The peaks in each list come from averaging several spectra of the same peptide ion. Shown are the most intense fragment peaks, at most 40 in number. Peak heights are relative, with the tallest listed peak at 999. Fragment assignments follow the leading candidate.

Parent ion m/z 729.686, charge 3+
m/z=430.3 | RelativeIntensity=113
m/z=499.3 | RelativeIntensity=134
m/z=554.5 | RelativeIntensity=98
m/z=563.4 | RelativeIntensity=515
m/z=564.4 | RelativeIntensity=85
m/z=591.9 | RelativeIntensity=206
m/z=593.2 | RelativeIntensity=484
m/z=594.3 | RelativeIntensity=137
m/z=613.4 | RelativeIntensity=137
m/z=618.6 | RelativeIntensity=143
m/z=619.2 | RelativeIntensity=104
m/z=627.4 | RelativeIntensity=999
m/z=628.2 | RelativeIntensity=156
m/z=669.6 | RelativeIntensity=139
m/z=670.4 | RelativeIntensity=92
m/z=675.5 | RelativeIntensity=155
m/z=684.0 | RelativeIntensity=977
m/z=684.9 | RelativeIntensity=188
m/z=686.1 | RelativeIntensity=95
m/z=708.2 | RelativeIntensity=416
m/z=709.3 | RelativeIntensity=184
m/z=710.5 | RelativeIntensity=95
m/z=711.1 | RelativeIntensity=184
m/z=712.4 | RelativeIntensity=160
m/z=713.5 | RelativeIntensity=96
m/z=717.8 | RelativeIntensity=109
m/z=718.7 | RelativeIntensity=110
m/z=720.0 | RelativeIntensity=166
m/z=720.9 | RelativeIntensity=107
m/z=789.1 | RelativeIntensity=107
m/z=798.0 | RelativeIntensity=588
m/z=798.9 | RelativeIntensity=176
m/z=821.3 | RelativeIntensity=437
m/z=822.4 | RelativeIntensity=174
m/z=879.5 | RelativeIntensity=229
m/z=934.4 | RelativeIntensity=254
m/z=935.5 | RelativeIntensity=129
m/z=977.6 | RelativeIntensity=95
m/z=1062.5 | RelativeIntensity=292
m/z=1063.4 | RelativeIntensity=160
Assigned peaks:
mz,ion
430.3,y4
593.2,y5
708.2,y6
821.3,y7
934.4,y8
1062.5,y10
499.3,b7++
563.4,b8++
591.9,b9++
627.4,b10++
684.0,b11++
798.0,b13++
879.5,b14++
977.6,b16++
594.3,y5 13C
709.3,y6 13C
822.4,y7 13C
935.5,y8 13C
1063.4,y10 13C
First choice: MYQHHNWQGALLDYPVSK
Est. probability: 99%
PTMs: none
Protein match: Oxaloacetate tautomerase YcgM (ycgM, P76004)
Taxon: Escherichia coli
Order taken from the database: M1-W7, P15-V16, S17-K18

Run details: The origin of the sample is Escherichia coli. Ion dissociation was performed by CID. Fragment tolerance: 0.5 m/z.